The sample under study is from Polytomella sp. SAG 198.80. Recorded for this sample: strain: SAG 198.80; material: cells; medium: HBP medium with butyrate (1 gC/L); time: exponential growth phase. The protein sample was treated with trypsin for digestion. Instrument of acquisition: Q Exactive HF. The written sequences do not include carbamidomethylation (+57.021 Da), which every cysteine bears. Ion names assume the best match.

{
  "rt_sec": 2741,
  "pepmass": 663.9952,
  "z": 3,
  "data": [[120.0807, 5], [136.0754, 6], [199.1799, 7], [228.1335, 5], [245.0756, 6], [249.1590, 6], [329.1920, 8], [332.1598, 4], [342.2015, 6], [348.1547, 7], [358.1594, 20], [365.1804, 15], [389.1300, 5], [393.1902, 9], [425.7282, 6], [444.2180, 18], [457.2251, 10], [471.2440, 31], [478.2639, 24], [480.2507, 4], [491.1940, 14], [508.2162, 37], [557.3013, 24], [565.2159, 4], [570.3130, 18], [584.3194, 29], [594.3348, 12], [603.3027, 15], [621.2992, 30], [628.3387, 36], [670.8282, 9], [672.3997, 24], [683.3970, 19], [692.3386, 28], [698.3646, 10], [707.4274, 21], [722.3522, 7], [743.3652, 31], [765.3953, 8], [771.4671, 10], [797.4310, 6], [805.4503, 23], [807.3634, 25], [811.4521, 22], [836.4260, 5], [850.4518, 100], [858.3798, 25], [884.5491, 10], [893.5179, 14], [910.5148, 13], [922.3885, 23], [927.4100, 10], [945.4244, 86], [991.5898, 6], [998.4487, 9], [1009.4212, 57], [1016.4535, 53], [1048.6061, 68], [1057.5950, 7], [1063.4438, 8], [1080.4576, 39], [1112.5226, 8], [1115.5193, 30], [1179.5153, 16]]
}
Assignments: y3 +M[Oxidation]AR at 393.19, y4 +D at 508.22, y5 +I at 621.30, y6 +A at 692.34, y7 +D at 807.36, y8 +D at 922.39, y9 +S at 1009.42, y10 +A at 1080.46, y11 +V at 1179.52, b3 +ILD at 342.20, b4 +E at 471.24, b6 +IV at 683.40, b7 +Q at 811.45, b8 +V at 910.51, y3-CH4SO at 329.19, y4-CH4SO at 444.22, y4-NH3 at 491.19, y5-CH4SO at 557.30, y6-CH4SO at 628.34, y7-CH4SO at 743.37, y9-CH4SO at 945.42, y10-CH4SO at 1016.45, a2 at 199.18, int LDE at 358.16, int ASDD at 389.13, int DEIV at 457.23
Sequences that fit:
1. ILDEIVQVASDDAIDM[Oxidation]AR (prob. 0.99)
Modified residues: oxidation on M16; Theoretical neutral mass: 1988.9725 Da; Matched intensity: 53%; Bonds covered: 12 of 17; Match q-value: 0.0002; Measured neutral mass: 1988.964 Da; Residues whose order the peaks leave open: I1-D3, I5-V6, M16-R18